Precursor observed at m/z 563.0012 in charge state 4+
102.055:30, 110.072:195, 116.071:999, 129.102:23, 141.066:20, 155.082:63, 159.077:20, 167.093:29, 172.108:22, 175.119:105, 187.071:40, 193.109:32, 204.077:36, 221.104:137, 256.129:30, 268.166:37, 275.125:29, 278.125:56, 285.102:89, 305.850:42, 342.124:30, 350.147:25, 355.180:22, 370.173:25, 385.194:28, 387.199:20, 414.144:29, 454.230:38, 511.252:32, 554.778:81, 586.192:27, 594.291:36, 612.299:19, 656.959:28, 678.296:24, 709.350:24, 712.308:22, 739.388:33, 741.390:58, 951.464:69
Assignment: M[+15.9949]HEGDEGPGHHH[+57.0215]KPGLGEGTP [speculative, 10%]; else M[+15.9949]HEGDEGPGH[+57.0215]HHKPGLGEGTP [speculative, 10%]; else M[+15.9949]HEGDEGPGHH[+57.0215]HKPGLGEGTP [speculative, 10%]
The doubt is over which residue is modified.
Observed mass: 2247.976 Da
Fragment annotation, taking the likeliest candidate:
116.071	y1
110.072	immonium H
221.104	b2-CH4SO
285.102	b2
155.082	int GP
187.071	int EG
454.230	int PGLGE
268.166	int PGL
511.252	int PGLGEG
102.055	immonium E
256.129	y3-H2O
414.144	b3
275.125	int HH
586.192	b5
350.147	b3-CH4SO
678.296	b19+++
709.350	y8-H2O
159.077	int GT
141.066	int GT-H2O
612.299	y7-H2O

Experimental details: Taxon: Homo sapiens. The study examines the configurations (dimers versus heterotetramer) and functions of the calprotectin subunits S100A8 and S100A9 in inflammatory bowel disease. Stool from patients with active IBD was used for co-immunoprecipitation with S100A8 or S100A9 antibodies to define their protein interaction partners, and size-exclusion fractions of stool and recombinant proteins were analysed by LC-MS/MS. Proteins were subjected to digestion with trypsin. Acquisition details: instrument Orbitrap Eclipse, fragmentation HCD.